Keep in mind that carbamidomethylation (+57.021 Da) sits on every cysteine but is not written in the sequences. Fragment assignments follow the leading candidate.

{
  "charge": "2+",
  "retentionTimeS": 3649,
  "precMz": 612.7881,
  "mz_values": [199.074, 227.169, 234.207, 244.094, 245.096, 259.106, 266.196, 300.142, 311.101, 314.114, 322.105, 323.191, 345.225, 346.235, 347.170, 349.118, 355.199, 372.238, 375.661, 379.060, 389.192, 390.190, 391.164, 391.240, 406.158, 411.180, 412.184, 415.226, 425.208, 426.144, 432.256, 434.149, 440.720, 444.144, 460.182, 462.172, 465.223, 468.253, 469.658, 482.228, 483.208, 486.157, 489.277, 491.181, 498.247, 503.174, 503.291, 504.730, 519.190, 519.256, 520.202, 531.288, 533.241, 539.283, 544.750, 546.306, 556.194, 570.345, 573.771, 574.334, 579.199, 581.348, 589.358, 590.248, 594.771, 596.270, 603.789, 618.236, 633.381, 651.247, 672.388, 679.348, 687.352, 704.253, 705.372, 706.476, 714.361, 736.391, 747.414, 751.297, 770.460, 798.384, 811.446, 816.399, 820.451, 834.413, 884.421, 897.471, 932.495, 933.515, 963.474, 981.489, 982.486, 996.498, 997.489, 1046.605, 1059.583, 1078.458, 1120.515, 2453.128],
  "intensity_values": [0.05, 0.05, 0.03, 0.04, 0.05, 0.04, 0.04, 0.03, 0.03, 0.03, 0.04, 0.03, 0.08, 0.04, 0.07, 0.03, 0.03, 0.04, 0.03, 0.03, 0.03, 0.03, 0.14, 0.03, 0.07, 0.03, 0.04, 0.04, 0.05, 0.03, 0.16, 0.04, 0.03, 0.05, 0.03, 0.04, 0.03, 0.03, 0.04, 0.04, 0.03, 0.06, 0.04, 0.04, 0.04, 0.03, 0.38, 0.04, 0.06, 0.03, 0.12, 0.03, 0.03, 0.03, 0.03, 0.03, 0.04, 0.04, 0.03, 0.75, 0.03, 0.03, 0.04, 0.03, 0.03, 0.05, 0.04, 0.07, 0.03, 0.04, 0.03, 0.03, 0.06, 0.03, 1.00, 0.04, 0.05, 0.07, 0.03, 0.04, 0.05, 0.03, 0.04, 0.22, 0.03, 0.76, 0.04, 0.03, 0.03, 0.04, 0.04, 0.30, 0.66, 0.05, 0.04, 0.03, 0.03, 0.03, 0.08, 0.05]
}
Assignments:
244.094	b2
345.225	y3
391.164	b3
406.158	EFE internal
415.226	y4-NH3
432.256	y4
503.174	b4-NH3
503.291	y5
520.202	b4
574.334	y6
603.789	prec-H2O 2+
651.247	b5
687.352	y7-H2O
705.372	y7
816.399	y8-H2O
834.413	y8
963.474	y9-H2O
981.489	y9
Candidate: NEFEMAASGLR
How sure: confident, 99%
Modifications: none | Elemental formula: C51H81N15O18S | Calculated monoisotopic mass: 1223.5605 Da | Error: +1.0 ppm | From protein: Calcium-transporting ATPase 1 (pmr1, O59868) | Position in protein: 489-499 | Protein's organism: Schizosaccharomyces pombe | Precursor neutral mass: 1223.562 Da | Stretches of unproven order: N1-E2, G9-R11

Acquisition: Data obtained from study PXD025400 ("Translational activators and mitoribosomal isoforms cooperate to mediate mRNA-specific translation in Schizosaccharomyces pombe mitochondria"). Taxonomy: Schizosaccharomyces pombe 927. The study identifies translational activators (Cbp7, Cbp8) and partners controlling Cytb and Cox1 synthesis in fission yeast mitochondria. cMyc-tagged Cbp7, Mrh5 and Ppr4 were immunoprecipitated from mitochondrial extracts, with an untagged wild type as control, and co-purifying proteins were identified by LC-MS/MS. Proteins were cut into peptides with trypsin. The experiment used timsTOF Pro as its mass spectrometer.